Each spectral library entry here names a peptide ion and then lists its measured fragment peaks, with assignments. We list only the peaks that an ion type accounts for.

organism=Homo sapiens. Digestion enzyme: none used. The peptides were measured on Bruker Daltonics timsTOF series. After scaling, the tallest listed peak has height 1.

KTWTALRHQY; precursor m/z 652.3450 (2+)
447.189,0.012 y3; 603.295,0.025 y4; 643.344,0.031 precursor-H2O^2+; 716.379,0.027 y5
787.416,0.054 y6; 857.496,0.030 b7; 888.460,0.118 y7; 994.549,0.058 b8
1074.544,0.165 y8; 1122.606,0.053 b9; 1157.572,0.018 y9-H2O; 1175.594,0.166 y9
1303.680,1.000 precursor
Estimated confidence: almost certain

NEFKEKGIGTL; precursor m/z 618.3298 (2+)
391.160,0.032 b3; 588.364,0.023 y6; 609.321,0.068 precursor-H2O^2+; 631.257,0.011 b5-NH3
717.405,0.135 y7; 776.393,0.029 b6; 816.395,0.014 b7-NH3; 845.503,0.177 y8
929.465,0.015 b8-NH3; 946.495,0.037 b8; 974.562,0.051 y9-H2O; 992.576,0.185 y9
1003.516,0.051 b9; 1086.539,0.069 b10-H2O; 1104.559,0.012 b10; 1235.656,1.000 precursor
Estimated confidence: almost certain

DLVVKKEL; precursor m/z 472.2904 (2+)
229.114,0.072 b2; 257.194,0.103 int(KK); 308.704,0.021 y5^2+; 327.236,0.024 int(VVK)
328.183,0.126 b3; 389.233,0.367 y3; 427.250,0.073 b4; 455.332,0.087 int(VVKK)
485.306,0.126 int(VKKE); 499.320,0.044 y4-H2O; 500.308,0.020 y4-NH3; 517.328,0.537 y4
598.382,0.150 y5-H2O; 616.398,0.729 y5; 665.439,0.055 b6-H2O; 666.414,0.020 b6-NH3
683.432,0.078 b6; 697.460,0.117 y6-H2O; 698.440,0.049 y6-NH3; 715.464,1.000 y6
794.484,0.068 b7-H2O; 812.479,0.142 b7; 828.554,0.103 y7; 943.568,0.723 precursor
Estimated confidence: almost certain

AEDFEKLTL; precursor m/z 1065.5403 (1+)
463.174,0.424 b4; 474.325,0.155 y4; 574.210,0.077 b5-H2O; 592.219,0.485 b5
702.302,0.229 b6-H2O; 720.313,0.126 b6; 833.397,1.000 b7; 934.442,0.572 b8
1047.533,0.347 precursor-H2O
Estimated confidence: almost certain

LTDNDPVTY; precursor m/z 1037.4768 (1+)
283.123,0.069 y2; 298.172,0.135 int(PVT); 312.153,0.044 int(DPV); 345.096,0.044 int(DND)
413.199,0.038 int(DPVT); 426.183,0.067 b4-H2O; 444.199,0.108 b4; 446.149,0.134 int(TDND)
461.234,0.088 y4-H2O; 479.245,1.000 y4; 531.227,0.053 a5; 541.217,0.241 b5-H2O
542.203,0.094 b5-NH3; 559.230,0.914 b5; 594.264,0.143 y5; 639.267,0.186 b6-NH3
656.279,0.222 b6; 690.281,0.037 y6-H2O; 708.313,0.096 y6; 737.331,0.069 b7-H2O
738.325,0.430 b7-NH3; 755.352,0.804 b7; 805.332,0.068 y7-H2O; 823.344,0.069 y7
838.383,0.245 b8-H2O; 856.401,0.596 b8; 1019.469,0.112 precursor-H2O; 1020.457,0.285 precursor-NH3
Estimated confidence: almost certain